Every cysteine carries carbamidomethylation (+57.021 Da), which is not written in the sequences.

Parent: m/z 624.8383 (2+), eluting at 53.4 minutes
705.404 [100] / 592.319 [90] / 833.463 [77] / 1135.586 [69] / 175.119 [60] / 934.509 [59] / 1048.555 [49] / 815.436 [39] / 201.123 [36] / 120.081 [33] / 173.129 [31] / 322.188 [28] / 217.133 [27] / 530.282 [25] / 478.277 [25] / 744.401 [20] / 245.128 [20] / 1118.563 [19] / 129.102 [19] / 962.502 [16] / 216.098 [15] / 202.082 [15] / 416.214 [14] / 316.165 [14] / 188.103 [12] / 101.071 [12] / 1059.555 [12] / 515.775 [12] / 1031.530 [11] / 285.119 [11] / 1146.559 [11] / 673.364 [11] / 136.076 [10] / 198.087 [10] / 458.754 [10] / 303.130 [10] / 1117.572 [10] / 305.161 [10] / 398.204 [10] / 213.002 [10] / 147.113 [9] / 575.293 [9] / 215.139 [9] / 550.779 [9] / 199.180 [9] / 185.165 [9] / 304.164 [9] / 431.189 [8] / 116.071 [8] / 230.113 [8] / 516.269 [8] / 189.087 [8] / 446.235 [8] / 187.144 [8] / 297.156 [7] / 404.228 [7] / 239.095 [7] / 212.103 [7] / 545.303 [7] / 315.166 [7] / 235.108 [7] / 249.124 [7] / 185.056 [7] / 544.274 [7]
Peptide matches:
* ISNTQLNK[Formyl]FR (90%)
Modifications: formylation on K8
Chemical formula: C54H89N17O17
Error: -0.2 ppm
Explained intensity: 72%
Backbone bonds with an ion: 9 of 9
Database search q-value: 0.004
Residues the ladder does not order: none
Fragment matches:
705.404 [100] <y5> / 592.319 [90] <y4> / 833.463 [77] <y6> / 1135.586 [69] <y9> / 175.119 [60] <y1> / 934.509 [59] <y7> / 1048.555 [49] <y8> / 815.436 [39] <unknown> / 201.123 [36] <b2> / 120.081 [33] <immonium F> / 173.129 [31] <a2> / 322.188 [28] <y2> / 217.133 [27] <unknown> / 530.282 [25] <unknown> / 478.277 [25] <y3> / 744.401 [20] <unknown> / 245.128 [20] <unknown> / 1118.563 [19] <y9-NH3> / 129.102 [19] <unknown> / 962.502 [16] <unknown> / 216.098 [15] <int NT> / 202.082 [15] <int SN> / 416.214 [14] <b4> / 316.165 [14] <unknown> / 188.103 [12] <int NT-CO> / 101.071 [12] <immonium Q> / 1059.555 [12] <unknown> / 515.775 [12] <y8-H2O++> / 1031.530 [11] <y8-NH3> / 285.119 [11] <int SNT-H2O> / 1146.559 [11] <unknown> / 673.364 [11] <unknown> / 136.076 [10] <unknown> / 198.087 [10] <int NT-H2O> / 458.754 [10] <y7-H2O++> / 303.130 [10] <int SNT> / 1117.572 [10] <y9-H2O> / 305.161 [10] <y2-NH3> / 398.204 [10] <b4-H2O> / 213.002 [10] <unknown> / 147.113 [9] <unknown> / 575.293 [9] <y4-NH3> / 215.139 [9] <unknown> / 550.779 [9] <unknown> / 199.180 [9] <unknown> / 185.165 [9] <unknown> / 304.164 [9] <int K[Formyl]F> / 431.189 [8] <int SNTQ> / 116.071 [8] <unknown> / 230.113 [8] <int TQ> / 516.269 [8] <y8-NH3++> / 189.087 [8] <unknown> / 446.235 [8] <unknown> / 187.144 [8] <unknown> / 297.156 [7] <b3-H2O> / 404.228 [7] <unknown> / 239.095 [7] <unknown> / 212.103 [7] <int TQ-H2O> / 545.303 [7] <unknown> / 315.166 [7] <b3> / 235.108 [7] <unknown> / 249.124 [7] <unknown> / 185.056 [7] <unknown> / 544.274 [7] <b5>

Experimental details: The analysed material came from Stylophora pistillata. Recorded for this sample: material: skeleton (cleaned skeletal powder); treatment: BS3 cross-linking; extract: EDTA-insoluble skeletal organic matrix. Proteins were subjected to digestion with trypsin. The peptides were measured on Q Exactive HF.